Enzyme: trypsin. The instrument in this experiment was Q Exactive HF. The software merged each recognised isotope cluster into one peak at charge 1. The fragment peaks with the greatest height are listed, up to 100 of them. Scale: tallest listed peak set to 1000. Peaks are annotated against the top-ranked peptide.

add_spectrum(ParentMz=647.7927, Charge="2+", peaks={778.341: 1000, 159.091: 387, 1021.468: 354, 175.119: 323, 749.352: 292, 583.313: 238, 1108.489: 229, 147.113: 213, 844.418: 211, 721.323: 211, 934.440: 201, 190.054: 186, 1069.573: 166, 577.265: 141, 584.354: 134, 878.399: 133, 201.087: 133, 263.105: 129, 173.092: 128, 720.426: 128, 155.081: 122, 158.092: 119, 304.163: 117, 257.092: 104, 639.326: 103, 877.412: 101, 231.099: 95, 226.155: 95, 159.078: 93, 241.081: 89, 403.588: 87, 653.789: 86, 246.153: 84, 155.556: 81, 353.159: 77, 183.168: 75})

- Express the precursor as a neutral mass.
  1293.571 Da, calculated as (m/z − 1.00728) × 2.

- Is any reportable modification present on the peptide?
  No, none to report.

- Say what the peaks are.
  {"y1-NH3": 158.09, "immonium W": 159.09, "y1": 175.12, "y7": 577.27, "y9": 721.32, "y10": 778.34, "y11": 877.41, "y12": 934.44, "y13": 1021.47, "y14": 1108.49}

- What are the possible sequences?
  - WSSGVGGSGGGSSGR | 99%